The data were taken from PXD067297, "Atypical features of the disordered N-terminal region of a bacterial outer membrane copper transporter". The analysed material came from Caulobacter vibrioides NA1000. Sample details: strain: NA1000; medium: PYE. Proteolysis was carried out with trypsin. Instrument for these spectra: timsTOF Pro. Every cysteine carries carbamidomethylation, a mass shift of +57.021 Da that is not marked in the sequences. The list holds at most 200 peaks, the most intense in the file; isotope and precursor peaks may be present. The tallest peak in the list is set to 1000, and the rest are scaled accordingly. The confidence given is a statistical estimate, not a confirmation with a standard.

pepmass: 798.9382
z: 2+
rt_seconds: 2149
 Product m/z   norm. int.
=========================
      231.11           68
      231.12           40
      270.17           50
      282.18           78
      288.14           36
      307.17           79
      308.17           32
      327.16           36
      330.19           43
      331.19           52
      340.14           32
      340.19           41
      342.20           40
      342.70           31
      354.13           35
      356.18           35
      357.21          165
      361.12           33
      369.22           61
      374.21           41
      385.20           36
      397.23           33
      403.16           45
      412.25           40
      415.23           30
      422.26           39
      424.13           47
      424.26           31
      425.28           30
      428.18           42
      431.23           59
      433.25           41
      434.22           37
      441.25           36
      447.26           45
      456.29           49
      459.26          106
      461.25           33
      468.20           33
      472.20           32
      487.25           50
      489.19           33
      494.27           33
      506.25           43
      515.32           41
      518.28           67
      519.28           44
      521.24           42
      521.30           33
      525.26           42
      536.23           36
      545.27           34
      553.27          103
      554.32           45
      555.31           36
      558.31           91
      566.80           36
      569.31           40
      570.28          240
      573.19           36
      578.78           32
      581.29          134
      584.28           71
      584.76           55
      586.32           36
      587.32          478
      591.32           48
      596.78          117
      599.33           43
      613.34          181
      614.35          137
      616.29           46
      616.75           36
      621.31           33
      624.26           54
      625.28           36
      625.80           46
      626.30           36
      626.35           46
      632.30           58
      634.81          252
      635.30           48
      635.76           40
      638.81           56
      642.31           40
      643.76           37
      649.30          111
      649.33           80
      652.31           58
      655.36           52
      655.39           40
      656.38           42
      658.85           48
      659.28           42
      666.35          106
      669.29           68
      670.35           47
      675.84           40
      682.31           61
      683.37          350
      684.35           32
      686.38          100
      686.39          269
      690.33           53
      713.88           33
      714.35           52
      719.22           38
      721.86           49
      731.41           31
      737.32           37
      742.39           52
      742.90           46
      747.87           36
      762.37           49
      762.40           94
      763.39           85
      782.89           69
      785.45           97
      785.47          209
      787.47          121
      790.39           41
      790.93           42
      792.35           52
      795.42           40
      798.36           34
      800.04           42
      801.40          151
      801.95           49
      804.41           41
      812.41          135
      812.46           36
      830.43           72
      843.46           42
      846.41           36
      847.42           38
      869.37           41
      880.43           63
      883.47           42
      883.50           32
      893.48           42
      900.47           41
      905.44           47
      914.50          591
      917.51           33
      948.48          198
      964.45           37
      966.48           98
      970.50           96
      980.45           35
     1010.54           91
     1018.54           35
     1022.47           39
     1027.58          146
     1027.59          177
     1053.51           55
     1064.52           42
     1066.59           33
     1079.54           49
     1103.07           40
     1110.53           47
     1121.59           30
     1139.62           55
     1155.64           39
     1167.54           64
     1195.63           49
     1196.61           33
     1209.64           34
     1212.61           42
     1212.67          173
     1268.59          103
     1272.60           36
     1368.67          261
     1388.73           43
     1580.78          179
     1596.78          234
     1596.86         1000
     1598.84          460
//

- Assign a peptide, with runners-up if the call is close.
  LGDVGQIEVVQANVR
Probability correct: 0.99

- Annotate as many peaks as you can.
  459.26: y4
587.32: y5
686.39: y6
785.47: y7
914.50: y8
1027.59: y9
1155.64: y10
1212.67: y11
656.38: y12^2
713.88: y13^2
742.39: y14^2
570.28: b6
683.37: b7
812.41: b8
1010.54: b10
1209.64: b12
569.31: y10-18^2
1195.63: y11-17
553.27: b6-17
666.35: b7-17
893.48: b9-18
1121.59: b11-17
1596.86: prec
742.90: y14^2 isotope

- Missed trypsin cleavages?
  None.